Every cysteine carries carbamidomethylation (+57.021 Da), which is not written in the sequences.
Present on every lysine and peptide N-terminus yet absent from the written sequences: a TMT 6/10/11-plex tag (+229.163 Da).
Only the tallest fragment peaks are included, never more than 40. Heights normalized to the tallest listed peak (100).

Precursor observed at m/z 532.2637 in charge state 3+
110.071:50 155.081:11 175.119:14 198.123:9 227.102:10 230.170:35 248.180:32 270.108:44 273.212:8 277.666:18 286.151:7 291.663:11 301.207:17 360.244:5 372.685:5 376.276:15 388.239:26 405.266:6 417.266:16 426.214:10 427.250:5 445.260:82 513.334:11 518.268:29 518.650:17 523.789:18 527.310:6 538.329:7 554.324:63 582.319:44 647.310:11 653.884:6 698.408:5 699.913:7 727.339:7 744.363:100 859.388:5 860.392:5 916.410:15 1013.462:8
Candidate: ASGHPGDPESQQR, probability 0.99
Calculated mass: 1593.7698 Da; Intensity explained: 80%; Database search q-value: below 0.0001; Taxon: Mus musculus; Measured neutral mass: 1593.769 Da; Order not shown by the fragments: S10-Q12
Interpreted peaks: 744.363 [y_6] | 445.260 [b_3] | 554.324 [a_4] | 110.071 [imm. H] | 582.319 [b_4] | 270.108 [internal PGD] | 230.170 [tag ion] | 518.268 [y_4] | 388.239 [b_2] | 301.207 [b_1] | 417.266 [a_3] | 916.410 [y_8] | 175.119 [y_1] | 291.663 [b_4++] | 647.310 [y_5] | 155.081 [internal PG] | 227.102 [internal PE] | 426.214 [b_7++] | 273.212 [a_1] | 1013.462 [y_9] | 727.339 [y_6-NH3] | 286.151 [y_2-NH3] | 360.244 [a_2] | 427.250 [b_3-H2O] | 372.685 [y_6++] | 860.392 [y_7 M+1] | 859.388 [y_7]

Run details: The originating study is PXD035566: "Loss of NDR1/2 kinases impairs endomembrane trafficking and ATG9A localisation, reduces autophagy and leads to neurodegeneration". The biological material was derived from Mus musculus. Conditions of this sample: strain: C57BL/6J background; material: hippocampus; time: postnatal day 20; extract: total proteome (phospho-enrichment flow-through), high-pH reversed-phase fraction; tmt mix: 5 control and 5 Ndr1/2 double knockout hippocampi; fraction: high-pH fraction 4. Protease for the digest: trypsin. Spectra were acquired by HCD fragmentation; the instrument was Orbitrap Eclipse.